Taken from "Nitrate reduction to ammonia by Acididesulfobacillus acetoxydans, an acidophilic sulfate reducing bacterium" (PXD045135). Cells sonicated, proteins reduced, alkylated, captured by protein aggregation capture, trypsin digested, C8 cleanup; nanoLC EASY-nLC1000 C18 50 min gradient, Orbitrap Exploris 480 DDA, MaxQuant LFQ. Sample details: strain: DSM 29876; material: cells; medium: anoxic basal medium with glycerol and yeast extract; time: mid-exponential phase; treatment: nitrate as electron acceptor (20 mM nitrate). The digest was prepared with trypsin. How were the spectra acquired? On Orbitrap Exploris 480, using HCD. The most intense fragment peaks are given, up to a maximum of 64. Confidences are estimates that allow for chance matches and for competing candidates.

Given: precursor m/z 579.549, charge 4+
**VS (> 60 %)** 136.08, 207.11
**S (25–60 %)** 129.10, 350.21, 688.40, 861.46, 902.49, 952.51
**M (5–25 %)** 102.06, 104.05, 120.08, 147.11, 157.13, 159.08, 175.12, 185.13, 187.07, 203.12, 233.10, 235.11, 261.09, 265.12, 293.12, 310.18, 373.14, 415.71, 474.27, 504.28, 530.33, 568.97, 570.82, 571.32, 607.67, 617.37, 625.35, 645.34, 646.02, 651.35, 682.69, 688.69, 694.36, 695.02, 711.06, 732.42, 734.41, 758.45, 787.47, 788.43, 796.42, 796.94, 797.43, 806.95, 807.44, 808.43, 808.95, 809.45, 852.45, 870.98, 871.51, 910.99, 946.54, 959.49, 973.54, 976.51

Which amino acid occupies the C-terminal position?
Lysine, written K.

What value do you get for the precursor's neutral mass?
2314.167 Da = 4 × (m/z − 1.00728).

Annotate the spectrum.
147.11: y1 +K; 310.18: y2 +Y; 796.42: y6; 952.51: y8 +GV; 732.42: y13++; 796.94: y14++ +E; 861.46: y15++ +E; 910.99: y16++ +V; 607.67: y16+++; 976.51: y17++ +M; 651.35: y17+++; 694.36: y18+++ +E; 235.11: b2 +AY; 129.10: y1-H2O; 788.43: y14-NH3++; 852.45: y15-H2O++; 207.11: a2; 157.13: int. AL-CO; 185.13: int. AL; 233.10: int. EM-CO; 261.09: int. EM; 265.12: int. YE-CO; 293.12: int. YE; 102.06: Imm-E; 104.05: Imm-M; 136.08: Imm-Y; 797.43: y14++ isotope

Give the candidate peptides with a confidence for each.
AYEMVEEAKQALGVDDKKYK - firm, 99%
Probably mixed in: DAADVAIESIR, charge 2, m/z 580.30; its peaks: 175.12: y1; 187.07: b2; 373.14: b4; 504.28: y4; 617.37: y5; 688.40: y6; 787.47: y7; 902.49: y8; 973.54: y9